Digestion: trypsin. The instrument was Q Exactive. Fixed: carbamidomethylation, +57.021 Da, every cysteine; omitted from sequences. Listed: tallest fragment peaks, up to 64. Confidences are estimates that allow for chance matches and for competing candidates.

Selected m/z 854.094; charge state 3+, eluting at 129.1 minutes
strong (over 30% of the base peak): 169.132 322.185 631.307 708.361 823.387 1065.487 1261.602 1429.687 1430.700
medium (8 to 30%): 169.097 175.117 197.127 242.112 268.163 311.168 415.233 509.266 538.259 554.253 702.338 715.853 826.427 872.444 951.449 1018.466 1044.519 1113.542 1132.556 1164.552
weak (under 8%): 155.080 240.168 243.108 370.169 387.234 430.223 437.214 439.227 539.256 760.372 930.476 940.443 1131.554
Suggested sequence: GTTPGIFSAEGLPAPVNQDGITDFR 0.99
Formula: C113H174N30O38; Intensity explained: 86%; Neutral mass: 2559.260 Da; Residues the ladder does not order: G1-G11, P13-A14, G20-I21
Fragment annotation:
  175.117 y1
  322.185 y2
  437.214 y3
  538.259 y4
  708.361 y6
  823.387 y7
  951.449 y8
  1065.487 y9
  1164.552 y10
  1261.602 y11
  631.307 y11++
  1429.687 y13
  1018.466 b11
  1131.554 b12
  242.112 b3-H2O
  509.266 b6-H2O
  1113.542 b12-H2O
  155.080 PG internal
  169.097 PA internal
  169.132 PV-CO internal
  197.127 PV internal
  243.108 NQ internal
  268.163 PGI internal
  311.168 PVN internal
  415.233 PGIF internal
  439.227 PVNQ internal
  554.253 PVNQD internal
  1132.556 b12 isotope
  1430.700 y13 isotope